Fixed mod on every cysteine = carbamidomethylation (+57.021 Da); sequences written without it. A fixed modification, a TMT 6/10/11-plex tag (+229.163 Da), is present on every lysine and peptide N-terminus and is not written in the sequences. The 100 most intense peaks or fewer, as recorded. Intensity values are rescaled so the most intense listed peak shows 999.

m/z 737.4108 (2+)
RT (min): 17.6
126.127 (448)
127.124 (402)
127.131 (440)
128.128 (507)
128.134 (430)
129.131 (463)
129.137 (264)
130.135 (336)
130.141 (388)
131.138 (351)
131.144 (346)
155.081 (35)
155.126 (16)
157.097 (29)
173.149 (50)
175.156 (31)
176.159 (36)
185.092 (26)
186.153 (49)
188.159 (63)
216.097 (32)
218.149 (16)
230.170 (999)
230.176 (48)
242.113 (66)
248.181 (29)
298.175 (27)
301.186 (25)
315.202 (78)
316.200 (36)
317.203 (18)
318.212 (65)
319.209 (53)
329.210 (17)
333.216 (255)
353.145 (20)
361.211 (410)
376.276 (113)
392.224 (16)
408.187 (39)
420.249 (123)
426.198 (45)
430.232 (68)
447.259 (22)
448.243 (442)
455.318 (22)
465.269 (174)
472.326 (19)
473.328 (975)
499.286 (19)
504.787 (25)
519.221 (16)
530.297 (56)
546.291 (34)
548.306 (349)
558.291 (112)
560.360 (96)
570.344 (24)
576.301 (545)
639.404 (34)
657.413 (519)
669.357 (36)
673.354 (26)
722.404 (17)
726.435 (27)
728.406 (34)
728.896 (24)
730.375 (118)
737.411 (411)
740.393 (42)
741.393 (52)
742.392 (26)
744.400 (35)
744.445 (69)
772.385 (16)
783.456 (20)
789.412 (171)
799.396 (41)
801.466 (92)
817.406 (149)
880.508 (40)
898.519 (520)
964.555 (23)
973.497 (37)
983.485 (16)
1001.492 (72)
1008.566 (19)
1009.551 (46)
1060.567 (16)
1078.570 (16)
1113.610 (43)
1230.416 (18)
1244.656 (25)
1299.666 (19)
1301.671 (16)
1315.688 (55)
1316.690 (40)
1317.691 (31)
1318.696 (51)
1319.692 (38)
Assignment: MSQPGSPSPK (prob. 0.99)
Chemical formula: C58[13C]8H110N14[15N]2O19S
Precursor mass error: +0.5 ppm
Explained intensity: 88%
Bond coverage: 9 of 9
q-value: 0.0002
Species: Rattus norvegicus
Measured neutral mass: 1472.807 Da
Peaks accounted for: y1 376.276, y2 473.328, y3 560.360, y4 657.413, y5 744.445, y6 801.466, y7 898.519, y9 1113.610, b1 361.211, b2 448.243, b3 576.301, b4 673.354, b5 730.375, b6 817.406, b8 1001.492, y2-H2O 455.318, y4-H2O 639.404, y5-H2O 726.435, y6-H2O 783.456, y7-H2O 880.508, y8-H2O 1008.566, y8-NH3 1009.551, y8-H2O²⁺ 504.787, b2-H2O 430.232, b3-H2O 558.291, b6-H2O 799.396, b8-H2O 983.485, a1 333.216, a2 420.249, a3 548.306, a6 789.412, a8 973.497, prec-H2O²⁺ 728.406, prec-NH3²⁺ 728.896, prec²⁺ 737.411, internal PG 155.081, internal SP-CO 157.097, internal SP 185.092, internal SQ 216.097, internal PGS 242.113, internal PGSPS 426.198, cleaved tag 230.170, tag reporter 126.127, tag reporter 127.124, tag reporter 127.131, tag reporter 128.128, tag reporter 128.134, tag reporter 129.131, tag reporter 129.137, tag reporter 130.135, tag reporter 130.141, tag reporter 131.138, tag reporter 131.144

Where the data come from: organism=Rattus norvegicus. Sample conditions: material: whole brain. Digestion of the proteins employed trypsin. Setup: Orbitrap Fusion, HCD.